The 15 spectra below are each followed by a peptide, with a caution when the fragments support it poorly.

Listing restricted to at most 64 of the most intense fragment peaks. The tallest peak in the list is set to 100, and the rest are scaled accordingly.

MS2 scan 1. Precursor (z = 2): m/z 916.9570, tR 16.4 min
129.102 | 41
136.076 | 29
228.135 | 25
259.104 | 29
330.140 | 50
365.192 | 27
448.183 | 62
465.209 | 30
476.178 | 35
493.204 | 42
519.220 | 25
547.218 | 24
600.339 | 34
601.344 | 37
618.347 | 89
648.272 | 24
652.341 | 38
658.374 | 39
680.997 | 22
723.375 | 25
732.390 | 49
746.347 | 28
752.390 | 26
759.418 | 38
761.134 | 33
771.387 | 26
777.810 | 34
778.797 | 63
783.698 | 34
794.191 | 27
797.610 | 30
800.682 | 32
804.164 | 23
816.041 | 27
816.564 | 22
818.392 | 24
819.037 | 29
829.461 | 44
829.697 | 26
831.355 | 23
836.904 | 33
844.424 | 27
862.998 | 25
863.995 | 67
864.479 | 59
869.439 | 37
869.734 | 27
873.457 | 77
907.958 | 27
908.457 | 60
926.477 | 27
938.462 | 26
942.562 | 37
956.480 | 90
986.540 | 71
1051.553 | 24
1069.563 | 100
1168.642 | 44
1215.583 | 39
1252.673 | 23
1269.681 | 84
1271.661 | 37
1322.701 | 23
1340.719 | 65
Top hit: ASGNYATVISHNP[Oxidation]ETKK
Est. probability: 35%
Competing matches: none found
Matched peaks:
  129.102 y1-H2O
  136.076 imm. Y
  259.104 int SGN
  330.140 b4
  465.209 a5
  476.178 b5-NH3
  493.204 b5
  547.218 b6-NH3
  600.339 y5-H2O
  618.347 y5
  648.272 b7-NH3
  732.390 y6
  746.347 b8-H2O
  752.390 y13(2+)
  869.439 y7
  907.958 precursor-H2O(2+)
  908.457 precursor-NH3(2+)
  938.462 y8-H2O
  956.480 y8
  1051.553 y9-H2O
  1069.563 y9
  1168.642 y10
  1215.583 b12
  1269.681 y11
  1322.701 y12-H2O
  1340.719 y12

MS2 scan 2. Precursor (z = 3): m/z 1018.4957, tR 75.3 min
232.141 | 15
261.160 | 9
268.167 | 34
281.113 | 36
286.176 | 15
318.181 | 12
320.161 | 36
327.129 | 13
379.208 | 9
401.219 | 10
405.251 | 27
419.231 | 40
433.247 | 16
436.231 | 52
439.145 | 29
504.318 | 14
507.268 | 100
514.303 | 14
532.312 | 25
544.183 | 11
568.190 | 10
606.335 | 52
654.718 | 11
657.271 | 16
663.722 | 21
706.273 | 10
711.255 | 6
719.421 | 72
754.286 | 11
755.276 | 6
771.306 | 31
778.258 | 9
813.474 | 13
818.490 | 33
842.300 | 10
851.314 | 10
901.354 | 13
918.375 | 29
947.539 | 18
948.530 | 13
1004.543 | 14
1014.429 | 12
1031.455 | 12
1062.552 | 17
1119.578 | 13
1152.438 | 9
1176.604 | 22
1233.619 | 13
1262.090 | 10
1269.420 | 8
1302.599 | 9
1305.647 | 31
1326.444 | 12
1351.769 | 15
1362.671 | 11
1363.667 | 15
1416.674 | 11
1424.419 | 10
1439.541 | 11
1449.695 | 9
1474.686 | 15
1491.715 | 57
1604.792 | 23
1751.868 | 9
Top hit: ITAFVPNDGC[Carbamidomethyl]LNFIE[Carbamidomethyl]ENDEVLVAGFGR
Est. probability: 35%
Competing matches: ITAFVPNDGC[Carbamidomethyl]LNFIEEND[Carbamidomethyl]EVLVAGFGR 15%; ITAFVPNDGC[Carbamidomethyl]LNFIEE[Carbamidomethyl]NDEVLVAGFGR 10%; ITAFVPNDGC[Carbamidomethyl]LNFIEENDE[Carbamidomethyl]VLVAGFGR 10%
These differ only in where the modification sits.
Matched peaks for the leading candidate:
  232.141 y2
  261.160 int FI
  268.167 b3-H2O
  286.176 b3
  318.181 int AFV
  320.161 int TAF
  327.129 int PND
  379.208 y3
  405.251 a4
  419.231 int TAFV
  433.247 b4
  436.231 y4
  504.318 a5
  507.268 y5
  514.303 b5-H2O
  532.312 b5
  544.183 int PNDGC[Carbamidomethyl]
  606.335 y6
  657.271 int PNDGC[Carbamidomethyl]L
  719.421 y7
  818.490 y8
  947.539 y9
  1062.552 y10
  1176.604 y11
  1302.599 b12
  1305.647 y12
  1449.695 b13
  1474.686 y13-NH3
  1491.715 y13
  1604.792 y14
  1751.868 y15

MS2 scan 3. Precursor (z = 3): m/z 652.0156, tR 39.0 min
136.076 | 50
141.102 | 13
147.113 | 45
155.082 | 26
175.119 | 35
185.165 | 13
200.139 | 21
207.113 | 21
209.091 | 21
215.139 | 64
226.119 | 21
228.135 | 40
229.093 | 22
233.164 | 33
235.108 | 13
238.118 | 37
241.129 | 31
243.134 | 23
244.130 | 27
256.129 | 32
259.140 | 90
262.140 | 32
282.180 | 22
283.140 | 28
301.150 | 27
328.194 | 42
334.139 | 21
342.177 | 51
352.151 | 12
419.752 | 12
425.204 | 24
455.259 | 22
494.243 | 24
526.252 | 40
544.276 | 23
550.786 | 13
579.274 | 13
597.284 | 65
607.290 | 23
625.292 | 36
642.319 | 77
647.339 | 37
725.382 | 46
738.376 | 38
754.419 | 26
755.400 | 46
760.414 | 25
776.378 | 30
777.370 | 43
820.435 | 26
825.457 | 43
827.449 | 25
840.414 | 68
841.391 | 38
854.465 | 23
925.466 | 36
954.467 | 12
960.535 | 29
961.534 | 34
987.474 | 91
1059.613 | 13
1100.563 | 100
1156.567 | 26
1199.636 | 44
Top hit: [Carbamidomethyl]-DKLNNLVLFDKATYDK
Est. probability: 50%
Competing matches: DK[Carbamidomethyl]LNNLVLFDKATYDK 20%; D[Carbamidomethyl]KLNNLVLFDKATYDK 10%
These differ only in where the modification sits.
Matched peaks for the leading candidate:
  136.076 imm. Y
  147.113 y1
  200.139 int KA
  228.135 int LN
  229.093 int NN
  244.130 y2-H2O
  256.129 b4-NH3(2+)
  262.140 y2
  283.140 b2-H2O
  301.150 b2
  342.177 int LNN
  425.204 y3
  455.259 int LNNL
  494.243 y8(2+)
  526.252 y4
  550.786 y9(2+)
  579.274 y5-H2O
  597.284 y5
  625.292 b5-NH3
  642.319 b5
  725.382 y6
  738.376 b6-NH3
  755.400 b6
  827.449 y14(2+)
  840.414 y7
  854.465 b7
  987.474 y8
  1100.563 y9
  1199.636 y10

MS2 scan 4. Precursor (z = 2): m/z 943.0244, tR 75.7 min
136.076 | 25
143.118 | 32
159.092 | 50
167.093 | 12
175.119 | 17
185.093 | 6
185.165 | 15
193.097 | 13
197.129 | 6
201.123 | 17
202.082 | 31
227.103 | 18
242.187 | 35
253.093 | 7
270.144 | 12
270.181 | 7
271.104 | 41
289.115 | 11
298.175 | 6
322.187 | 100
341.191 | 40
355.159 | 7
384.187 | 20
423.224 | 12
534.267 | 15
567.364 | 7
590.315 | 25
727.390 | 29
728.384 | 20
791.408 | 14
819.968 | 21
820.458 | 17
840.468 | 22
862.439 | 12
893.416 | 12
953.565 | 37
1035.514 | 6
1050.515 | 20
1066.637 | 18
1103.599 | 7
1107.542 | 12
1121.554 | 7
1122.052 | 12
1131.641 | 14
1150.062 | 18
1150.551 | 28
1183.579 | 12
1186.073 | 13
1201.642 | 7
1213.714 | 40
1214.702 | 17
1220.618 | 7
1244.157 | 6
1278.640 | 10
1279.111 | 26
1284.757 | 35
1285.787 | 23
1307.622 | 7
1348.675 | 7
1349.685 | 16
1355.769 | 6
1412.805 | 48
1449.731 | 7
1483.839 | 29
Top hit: NSSLAGAAFLLLC[Carbamidomethyl]LLH[Carbamidomethyl]K
Est. probability: 70%
Competing matches: none found
Matched peaks:
  202.082 b2
  271.104 b3-H2O
  289.115 b3
  341.191 y2
  384.187 b4-H2O
  567.364 y4
  727.390 y5
  840.468 y6
  953.565 y7
  1066.637 y8
  1213.714 y9
  1284.757 y10
  1355.769 y11
  1412.805 y12
  1483.839 y13

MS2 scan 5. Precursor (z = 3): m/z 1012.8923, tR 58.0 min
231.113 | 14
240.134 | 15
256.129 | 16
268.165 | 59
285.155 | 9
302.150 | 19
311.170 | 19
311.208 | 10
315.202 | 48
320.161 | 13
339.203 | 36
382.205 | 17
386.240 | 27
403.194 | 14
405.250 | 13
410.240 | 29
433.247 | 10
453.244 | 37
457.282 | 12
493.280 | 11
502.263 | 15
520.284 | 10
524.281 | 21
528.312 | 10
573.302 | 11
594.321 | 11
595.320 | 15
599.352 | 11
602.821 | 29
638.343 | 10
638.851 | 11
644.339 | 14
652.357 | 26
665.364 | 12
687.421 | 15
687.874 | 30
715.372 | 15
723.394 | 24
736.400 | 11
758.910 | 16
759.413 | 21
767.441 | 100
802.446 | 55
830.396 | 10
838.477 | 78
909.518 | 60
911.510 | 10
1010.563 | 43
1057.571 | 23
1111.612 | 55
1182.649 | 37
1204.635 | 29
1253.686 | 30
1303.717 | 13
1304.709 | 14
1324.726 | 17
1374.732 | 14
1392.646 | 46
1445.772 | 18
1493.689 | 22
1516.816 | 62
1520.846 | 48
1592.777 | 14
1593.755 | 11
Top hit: VK[Carbamidomethyl]AFLADPSAFVAAAPVAAATTAAPAAAAAPAK
Est. probability: 60%
Competing matches: none found
Matched peaks:
  240.134 int AAP
  256.129 int PSA
  268.165 b2-NH3
  285.155 int AAAA
  311.170 int AAAP
  315.202 y3
  339.203 b3-NH3
  386.240 y4
  410.240 int PVAAA
  453.244 int PAAAAA
  457.282 y5
  502.263 int PSAFV
  520.284 b10-H2O(2+)
  528.312 y6
  573.302 int PSAFVA
  599.352 y7
  602.821 b11(2+)
  652.357 b12(2+)
  687.421 b6
  687.874 b13(2+)
  723.394 b14(2+)
  758.910 b15(2+)
  759.413 b15(2+) 13C
  767.441 y9
  802.446 b7
  838.477 y10
  909.518 y11
  1010.563 y12
  1057.571 b10
  1111.612 y13
  1182.649 y14
  1204.635 b11
  1253.686 y15
  1303.717 b12
  1304.709 b12 13C
  1324.726 y16
  1374.732 b13
  1445.772 b14
  1516.816 b15
  1520.846 y18

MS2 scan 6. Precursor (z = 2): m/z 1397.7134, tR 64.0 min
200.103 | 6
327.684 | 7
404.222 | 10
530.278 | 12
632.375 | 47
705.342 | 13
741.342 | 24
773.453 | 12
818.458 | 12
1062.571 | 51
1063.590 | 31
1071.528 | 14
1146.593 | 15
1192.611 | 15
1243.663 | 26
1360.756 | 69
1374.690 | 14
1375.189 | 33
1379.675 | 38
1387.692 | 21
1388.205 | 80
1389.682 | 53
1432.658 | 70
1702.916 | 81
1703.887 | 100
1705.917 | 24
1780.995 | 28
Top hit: RNQSFC[Carbamidomethyl]PTVNLDKLWTLVSEQTR with an M+2 precursor
Est. probability: 60%
Competing matches: none found
Matched peaks:
  404.222 y3
  1360.756 y11
  1387.692 precursor-H2O(2+)
  1388.205 precursor-NH3(2+)
  1432.658 b12
  1702.916 y14

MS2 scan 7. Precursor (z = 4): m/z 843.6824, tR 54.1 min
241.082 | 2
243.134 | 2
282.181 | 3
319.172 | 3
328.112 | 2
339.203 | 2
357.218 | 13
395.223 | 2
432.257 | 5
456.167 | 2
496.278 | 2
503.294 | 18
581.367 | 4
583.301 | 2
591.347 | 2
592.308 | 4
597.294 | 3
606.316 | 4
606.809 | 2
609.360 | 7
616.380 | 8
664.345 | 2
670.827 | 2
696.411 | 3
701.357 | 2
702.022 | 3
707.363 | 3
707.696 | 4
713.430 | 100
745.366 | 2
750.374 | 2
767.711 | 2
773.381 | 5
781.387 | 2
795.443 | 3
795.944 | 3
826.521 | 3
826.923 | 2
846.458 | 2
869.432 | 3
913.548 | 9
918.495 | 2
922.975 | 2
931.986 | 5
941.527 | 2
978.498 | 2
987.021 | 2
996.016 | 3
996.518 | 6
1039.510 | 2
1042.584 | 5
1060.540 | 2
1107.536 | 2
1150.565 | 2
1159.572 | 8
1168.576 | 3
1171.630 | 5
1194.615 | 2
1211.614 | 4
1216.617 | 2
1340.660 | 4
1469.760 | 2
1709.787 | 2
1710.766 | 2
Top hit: unidentified

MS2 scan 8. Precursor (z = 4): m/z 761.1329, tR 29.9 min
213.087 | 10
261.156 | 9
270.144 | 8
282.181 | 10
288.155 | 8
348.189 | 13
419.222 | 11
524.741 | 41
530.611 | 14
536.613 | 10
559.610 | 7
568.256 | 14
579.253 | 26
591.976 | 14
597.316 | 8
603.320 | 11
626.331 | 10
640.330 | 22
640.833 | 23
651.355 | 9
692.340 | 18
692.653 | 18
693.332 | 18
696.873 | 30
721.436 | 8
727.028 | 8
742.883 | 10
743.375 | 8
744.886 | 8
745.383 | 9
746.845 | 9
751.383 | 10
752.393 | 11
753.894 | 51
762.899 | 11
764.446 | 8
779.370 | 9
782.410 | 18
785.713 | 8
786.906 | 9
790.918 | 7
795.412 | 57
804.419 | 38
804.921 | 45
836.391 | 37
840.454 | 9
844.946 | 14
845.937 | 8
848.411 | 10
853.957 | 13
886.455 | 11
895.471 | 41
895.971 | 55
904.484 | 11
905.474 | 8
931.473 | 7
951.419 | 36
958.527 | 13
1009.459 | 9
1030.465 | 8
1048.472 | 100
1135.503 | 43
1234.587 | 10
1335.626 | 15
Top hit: LK[Carbamidomethyl]TNHIGHTGYLNTVTVSPDGSLC[Carbamidomethyl]ASGGK
Est. probability: 30%
Competing matches: [Carbamidomethyl]-LKTNHIGHTGYLNTVTVSPDGSLC[Carbamidomethyl]ASGGK 30%; LKTNH[Carbamidomethyl]IGHTGYLNTVTVSPDGSLC[Carbamidomethyl]ASGGK 10%
These differ only in where the modification sits.
Matched peaks for the leading candidate:
  213.087 int PD
  261.156 y3
  270.144 int TVS-H2O
  282.181 b2-NH3
  288.155 int TVS
  348.189 y4
  419.222 y5
  524.741 y11(2+)
  536.613 b14(3+)
  568.256 y12(2+)
  579.253 y6
  603.320 b16(3+)
  640.330 b11(2+)
  640.833 b11(2+) 13C
  651.355 b5
  692.340 y7
  696.873 b12(2+)
  744.886 b13-H2O(2+)
  745.383 b13-NH3(2+)
  753.894 b13(2+)
  764.446 b6
  779.370 y8
  795.412 b14-H2O(2+)
  804.419 b14(2+)
  804.921 b14(2+) 13C
  836.391 y9
  844.946 b15-H2O(2+)
  853.957 b15(2+)
  895.471 b16-H2O(2+)
  895.971 b16-NH3(2+)
  904.484 b16(2+)
  951.419 y10
  958.527 b8
  1030.465 y11-H2O
  1048.472 y11
  1135.503 y12
  1234.587 y13
  1335.626 y14

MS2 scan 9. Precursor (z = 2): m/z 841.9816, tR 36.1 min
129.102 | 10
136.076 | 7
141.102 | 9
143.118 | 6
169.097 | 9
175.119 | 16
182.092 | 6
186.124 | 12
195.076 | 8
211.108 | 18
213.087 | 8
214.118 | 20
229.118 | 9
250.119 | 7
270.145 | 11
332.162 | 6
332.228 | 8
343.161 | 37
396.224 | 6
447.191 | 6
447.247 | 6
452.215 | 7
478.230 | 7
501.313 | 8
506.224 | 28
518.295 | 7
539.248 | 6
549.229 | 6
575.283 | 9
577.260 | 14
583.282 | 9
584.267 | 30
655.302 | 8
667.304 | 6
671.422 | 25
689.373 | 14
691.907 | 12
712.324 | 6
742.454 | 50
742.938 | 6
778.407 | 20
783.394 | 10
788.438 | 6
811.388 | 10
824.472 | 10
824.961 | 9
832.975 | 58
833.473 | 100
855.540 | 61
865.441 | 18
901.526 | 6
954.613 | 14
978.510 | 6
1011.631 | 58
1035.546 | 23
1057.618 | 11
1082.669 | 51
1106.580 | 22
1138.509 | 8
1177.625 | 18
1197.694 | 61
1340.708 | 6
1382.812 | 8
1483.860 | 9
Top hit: QATK[Carbamidomethyl]DAGVIAGLNVLR
Est. probability: 90%
Competing matches: none found
Calculated monoisotopic mass: 1681.9475 Da
Matched peaks:
  175.119 y1
  182.092 b2-H2O
  186.124 int NV-CO
  214.118 int NV
  343.161 int DAGV
  501.313 y4
  583.282 b5-H2O
  584.267 b5-NH3
  655.302 b6-NH3
  671.422 y6
  689.373 b14-H2O(2+)
  691.907 y13(2+)
  712.324 b7-NH3
  742.454 y7
  811.388 b8-NH3
  832.975 precursor-H2O(2+)
  833.473 precursor-NH3(2+)
  855.540 y8
  954.613 y9
  1011.631 y10
  1082.669 y11
  1197.694 y12
  1382.812 y13
  1483.860 y14

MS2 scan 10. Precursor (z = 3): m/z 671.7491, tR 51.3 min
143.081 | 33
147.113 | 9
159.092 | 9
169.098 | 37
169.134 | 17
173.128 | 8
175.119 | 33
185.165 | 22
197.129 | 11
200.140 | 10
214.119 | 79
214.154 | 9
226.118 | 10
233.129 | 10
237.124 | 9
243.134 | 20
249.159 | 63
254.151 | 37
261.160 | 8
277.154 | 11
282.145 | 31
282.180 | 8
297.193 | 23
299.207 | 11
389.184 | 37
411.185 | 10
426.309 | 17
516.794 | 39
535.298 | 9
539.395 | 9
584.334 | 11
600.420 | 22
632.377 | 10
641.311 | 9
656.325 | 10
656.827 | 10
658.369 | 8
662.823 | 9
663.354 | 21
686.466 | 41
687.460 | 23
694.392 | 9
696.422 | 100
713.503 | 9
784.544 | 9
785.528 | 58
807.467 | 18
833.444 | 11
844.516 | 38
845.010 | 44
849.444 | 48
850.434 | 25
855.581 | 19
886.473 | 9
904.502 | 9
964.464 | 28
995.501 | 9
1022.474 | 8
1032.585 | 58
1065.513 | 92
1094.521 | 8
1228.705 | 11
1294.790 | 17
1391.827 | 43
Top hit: KAIIIFVPVPQLK[Carbamidomethyl]SFQK
Est. probability: 70%
Competing matches: none found
Matched peaks:
  147.113 y1
  200.140 b2
  426.309 b4
  516.794 y8(2+)
  539.395 b5
  686.466 b6
  694.392 y5
  785.528 b7
  807.467 y6
  1032.585 y8
  1228.705 y10

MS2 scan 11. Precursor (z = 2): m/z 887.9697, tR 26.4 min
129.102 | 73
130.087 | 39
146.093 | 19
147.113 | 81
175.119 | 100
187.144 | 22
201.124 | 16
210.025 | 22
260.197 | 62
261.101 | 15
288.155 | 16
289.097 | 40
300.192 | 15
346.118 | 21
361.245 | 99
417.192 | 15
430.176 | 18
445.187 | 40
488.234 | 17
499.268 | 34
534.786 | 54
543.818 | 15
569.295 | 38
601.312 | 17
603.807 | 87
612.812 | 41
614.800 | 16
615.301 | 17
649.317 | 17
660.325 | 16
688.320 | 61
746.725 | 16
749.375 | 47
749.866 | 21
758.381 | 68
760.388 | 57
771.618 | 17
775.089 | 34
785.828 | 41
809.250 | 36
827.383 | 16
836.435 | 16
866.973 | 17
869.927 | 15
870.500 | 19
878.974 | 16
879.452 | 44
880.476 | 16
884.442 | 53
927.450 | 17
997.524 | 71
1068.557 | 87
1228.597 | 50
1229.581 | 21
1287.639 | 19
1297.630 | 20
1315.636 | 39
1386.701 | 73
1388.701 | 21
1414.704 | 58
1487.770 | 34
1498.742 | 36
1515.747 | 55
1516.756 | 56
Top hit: [Carbamidomethyl]-AC[Carbamidomethyl]GVSRPVIAC[Carbamidomethyl]SVTIK
Est. probability: 90%
Competing matches: none found
Calculated monoisotopic mass: 1773.9230 Da
Matched peaks:
  129.102 y1-H2O
  130.087 y1-NH3
  147.113 y1
  201.124 int VT
  260.197 y2
  261.101 a2
  288.155 int SVT
  289.097 b2
  346.118 b3
  361.245 y3
  417.192 a4
  445.187 b4
  499.268 b9(2+)
  534.786 b10(2+)
  614.800 b11(2+)
  615.301 b11(2+) 13C
  649.317 b12-H2O(2+)
  660.325 a6
  688.320 b6
  749.375 b14-H2O(2+)
  749.866 b14-NH3(2+)
  758.381 b14(2+)
  878.974 precursor-H2O(2+)
  879.452 precursor-NH3(2+)
  884.442 b8
  997.524 b9
  1068.557 b10
  1228.597 b11
  1287.639 a12
  1315.636 b12
  1386.701 a13
  1414.704 b13
  1515.747 b14
  1516.756 b14 13C

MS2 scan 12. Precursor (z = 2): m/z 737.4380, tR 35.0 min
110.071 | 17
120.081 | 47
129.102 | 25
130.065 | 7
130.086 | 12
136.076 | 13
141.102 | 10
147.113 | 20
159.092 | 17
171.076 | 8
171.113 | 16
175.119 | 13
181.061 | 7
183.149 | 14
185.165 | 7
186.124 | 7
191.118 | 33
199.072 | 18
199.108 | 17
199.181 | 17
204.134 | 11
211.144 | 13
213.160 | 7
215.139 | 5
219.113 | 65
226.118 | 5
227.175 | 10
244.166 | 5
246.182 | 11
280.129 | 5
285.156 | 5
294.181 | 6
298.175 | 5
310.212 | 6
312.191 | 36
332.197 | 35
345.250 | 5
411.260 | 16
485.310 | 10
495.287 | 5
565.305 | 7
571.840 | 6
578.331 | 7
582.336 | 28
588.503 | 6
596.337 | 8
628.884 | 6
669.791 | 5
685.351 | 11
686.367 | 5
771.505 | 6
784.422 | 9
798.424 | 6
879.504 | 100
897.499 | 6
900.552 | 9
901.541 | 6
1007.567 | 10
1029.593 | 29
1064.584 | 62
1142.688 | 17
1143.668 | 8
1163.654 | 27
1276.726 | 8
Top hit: AFLIEEQK[Carbamidomethyl]IVVK
Est. probability: 70%
Competing matches: none found
Matched peaks:
  120.081 imm. F
  129.102 y1-H2O
  130.086 y1-NH3
  147.113 y1
  191.118 a2
  219.113 b2
  246.182 y2
  332.197 b3
  345.250 y3
  571.840 y9(2+)
  685.351 b6-H2O
  771.505 y6
  900.552 y7
  1029.593 y8
  1142.688 y9

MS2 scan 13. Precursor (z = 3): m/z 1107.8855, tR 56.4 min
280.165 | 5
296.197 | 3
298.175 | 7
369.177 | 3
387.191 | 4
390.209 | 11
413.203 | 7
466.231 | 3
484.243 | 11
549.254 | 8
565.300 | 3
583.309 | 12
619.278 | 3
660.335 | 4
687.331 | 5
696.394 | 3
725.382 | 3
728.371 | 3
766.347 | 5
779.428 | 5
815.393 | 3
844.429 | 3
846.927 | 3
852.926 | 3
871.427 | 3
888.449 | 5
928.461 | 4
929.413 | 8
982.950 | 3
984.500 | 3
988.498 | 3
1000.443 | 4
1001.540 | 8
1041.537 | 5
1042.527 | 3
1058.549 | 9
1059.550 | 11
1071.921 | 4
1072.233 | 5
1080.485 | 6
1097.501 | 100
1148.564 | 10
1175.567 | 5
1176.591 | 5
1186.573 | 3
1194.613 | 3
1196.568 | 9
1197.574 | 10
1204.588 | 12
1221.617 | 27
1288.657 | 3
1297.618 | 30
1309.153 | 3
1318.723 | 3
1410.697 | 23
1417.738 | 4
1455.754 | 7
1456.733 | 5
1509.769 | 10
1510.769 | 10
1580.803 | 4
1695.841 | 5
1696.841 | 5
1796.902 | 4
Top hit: [Acetyl]-M[Oxidation]KETAEAYLGQPVKHAVITVPAYFNDSQR
Est. probability: 25%
Competing matches: none found
Matched peaks:
  280.165 int TVP-H2O
  298.175 int TVP
  390.209 y3
  484.243 b4-CH4SO
  549.254 y9(2+)
  619.278 b5
  766.347 y6
  871.427 b15(2+)
  929.413 y7
  1000.443 y8
  1097.501 y9
  1196.568 y10
  1197.574 y10 13C
  1297.618 y11
  1410.697 y12
  1509.769 y13
  1510.769 y13 13C
  1580.803 y14

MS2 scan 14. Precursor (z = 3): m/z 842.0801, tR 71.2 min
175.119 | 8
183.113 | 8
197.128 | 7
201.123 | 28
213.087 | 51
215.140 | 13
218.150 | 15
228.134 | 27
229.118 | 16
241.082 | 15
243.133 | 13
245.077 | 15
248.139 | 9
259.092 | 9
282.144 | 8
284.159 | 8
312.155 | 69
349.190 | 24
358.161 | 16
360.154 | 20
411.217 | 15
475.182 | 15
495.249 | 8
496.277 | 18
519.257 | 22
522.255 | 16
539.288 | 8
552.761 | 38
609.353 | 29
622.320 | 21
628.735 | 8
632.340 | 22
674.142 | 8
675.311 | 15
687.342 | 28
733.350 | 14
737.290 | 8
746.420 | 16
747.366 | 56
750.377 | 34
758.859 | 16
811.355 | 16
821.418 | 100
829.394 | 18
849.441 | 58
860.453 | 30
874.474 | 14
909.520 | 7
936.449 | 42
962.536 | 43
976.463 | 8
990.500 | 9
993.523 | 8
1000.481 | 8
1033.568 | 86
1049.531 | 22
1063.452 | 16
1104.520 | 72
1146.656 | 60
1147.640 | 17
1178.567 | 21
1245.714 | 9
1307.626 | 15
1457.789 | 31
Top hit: [Carbamidomethyl]-AFKDIDIEDLEELDPDFIMAK
Est. probability: 50%
Competing matches: AFK[Carbamidomethyl]DIDIEDLEELDPDFIMAK 15%; AFKD[Carbamidomethyl]IDIEDLEELDPDFIMAK 5%
These differ only in where the modification sits.
Matched peaks for the leading candidate:
  201.123 y2-NH3
  218.150 y2
  248.139 a2
  349.190 y3
  358.161 int DIE
  360.154 int PDF
  411.217 y7(2+)
  475.182 int DPDF
  495.249 b8(2+)
  519.257 b4
  552.761 b9(2+)
  609.353 y5
  632.340 b5
  747.366 b6
  821.418 y7
  860.453 b7
  936.449 y8
  1049.531 y9
  1104.520 b9
  1178.567 y10
  1307.626 y11

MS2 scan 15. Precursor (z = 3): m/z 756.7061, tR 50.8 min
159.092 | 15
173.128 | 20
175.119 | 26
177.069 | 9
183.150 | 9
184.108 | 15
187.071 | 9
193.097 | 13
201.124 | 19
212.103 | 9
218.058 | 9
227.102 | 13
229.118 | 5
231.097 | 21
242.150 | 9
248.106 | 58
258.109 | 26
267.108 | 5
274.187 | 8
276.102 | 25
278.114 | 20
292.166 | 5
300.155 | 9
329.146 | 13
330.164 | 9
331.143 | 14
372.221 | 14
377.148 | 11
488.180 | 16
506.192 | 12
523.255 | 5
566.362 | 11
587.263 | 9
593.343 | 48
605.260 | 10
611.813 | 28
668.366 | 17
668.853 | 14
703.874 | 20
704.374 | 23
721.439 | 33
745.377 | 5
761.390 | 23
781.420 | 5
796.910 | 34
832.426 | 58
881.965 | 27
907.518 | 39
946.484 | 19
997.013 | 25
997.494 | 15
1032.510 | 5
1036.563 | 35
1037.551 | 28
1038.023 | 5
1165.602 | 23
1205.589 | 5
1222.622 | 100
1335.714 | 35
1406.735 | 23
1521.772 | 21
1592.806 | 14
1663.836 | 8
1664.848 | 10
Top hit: [Carbamidomethyl]-M[Oxidation]ATEVAADALGEEWKGYVVR
Est. probability: 80%
Competing matches: none found
Matched peaks:
  159.092 imm. W
  175.119 y1
  177.069 a1
  187.071 int AD
  201.124 int EV-CO
  212.103 b2-CH4SO
  229.118 int EV
  231.097 int TE
  242.150 int VAA
  248.106 a2
  258.109 int AAD
  274.187 y2
  276.102 b2
  300.155 int EVA
  329.146 int AADA
  330.164 int TEV
  377.148 b3
  488.180 b4-H2O
  506.192 b4
  593.343 y5
  605.260 b5
  611.813 y10(2+)
  668.366 y11(2+)
  703.874 y12(2+)
  704.374 y12(2+) 13C
  721.439 y6
  761.390 y13(2+)
  796.910 y14(2+)
  832.426 y15(2+)
  881.965 y16(2+)
  907.518 y7
  946.484 y17(2+)
  997.013 y18(2+)
  1032.510 y19(2+)
  1036.563 y8
  1165.602 y9
  1205.589 y10-NH3
  1222.622 y10
  1335.714 y11
  1406.735 y12
  1521.772 y13
  1592.806 y14
  1663.836 y15
  1664.848 y15 13C

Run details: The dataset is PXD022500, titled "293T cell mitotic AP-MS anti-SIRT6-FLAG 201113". The sample was obtained from Homo sapiens. Conditions of this sample: strain: HEK293T; material: cells; treatment: paclitaxel (mitotic arrest); time: mitosis; medium: DMEM with 10% fetal bovine serum; extract: anti-FLAG immunoprecipitation, in-gel digest. Protease for the digest: trypsin. The measurements used Q Exactive HF as the mass spectrometer and HCD for fragmentation.